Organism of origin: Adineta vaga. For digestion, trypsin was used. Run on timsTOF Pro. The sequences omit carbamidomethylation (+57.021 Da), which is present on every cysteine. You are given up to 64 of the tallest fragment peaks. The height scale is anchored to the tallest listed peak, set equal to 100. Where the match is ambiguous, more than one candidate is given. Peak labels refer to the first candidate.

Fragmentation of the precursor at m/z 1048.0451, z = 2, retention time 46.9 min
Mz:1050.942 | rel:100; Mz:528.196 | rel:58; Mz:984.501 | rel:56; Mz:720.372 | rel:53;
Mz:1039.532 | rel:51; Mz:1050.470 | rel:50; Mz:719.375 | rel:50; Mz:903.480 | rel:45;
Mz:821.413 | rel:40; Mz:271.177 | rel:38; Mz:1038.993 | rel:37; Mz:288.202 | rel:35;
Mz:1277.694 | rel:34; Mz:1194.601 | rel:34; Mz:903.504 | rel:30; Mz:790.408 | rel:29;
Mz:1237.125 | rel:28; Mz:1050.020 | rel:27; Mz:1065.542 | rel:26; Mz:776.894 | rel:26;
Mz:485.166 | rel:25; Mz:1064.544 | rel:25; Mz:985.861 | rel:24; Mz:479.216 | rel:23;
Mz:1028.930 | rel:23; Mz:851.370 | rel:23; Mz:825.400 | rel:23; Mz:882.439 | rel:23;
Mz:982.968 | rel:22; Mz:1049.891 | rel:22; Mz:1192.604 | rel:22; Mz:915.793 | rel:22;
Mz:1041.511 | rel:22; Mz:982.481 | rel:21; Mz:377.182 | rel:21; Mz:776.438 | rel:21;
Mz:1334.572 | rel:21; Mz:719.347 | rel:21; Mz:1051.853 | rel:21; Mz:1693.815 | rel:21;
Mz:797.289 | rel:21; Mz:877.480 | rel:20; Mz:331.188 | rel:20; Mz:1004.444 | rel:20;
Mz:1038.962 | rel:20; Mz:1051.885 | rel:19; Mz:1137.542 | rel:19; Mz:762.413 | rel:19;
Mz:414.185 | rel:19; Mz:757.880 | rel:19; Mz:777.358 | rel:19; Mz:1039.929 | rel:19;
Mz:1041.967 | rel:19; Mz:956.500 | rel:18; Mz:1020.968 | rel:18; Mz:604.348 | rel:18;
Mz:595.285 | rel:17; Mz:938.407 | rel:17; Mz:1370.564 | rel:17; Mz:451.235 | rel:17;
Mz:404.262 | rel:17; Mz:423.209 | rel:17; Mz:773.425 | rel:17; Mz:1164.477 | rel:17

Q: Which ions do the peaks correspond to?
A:
271.18 y_2-NH3
288.20 y_2
404.26 b_3
604.35 b_5
719.38 b_6
762.41 a_7
773.43 y_7
790.41 b_7
903.50 b_8
1039.53 precursor-NH3²⁺
1064.54 y_9
1065.54 y_9 13C
1192.60 y_10
1194.60 b_10

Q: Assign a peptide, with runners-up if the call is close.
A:
#1 KKFEADAIQYQGEIADIR - 99%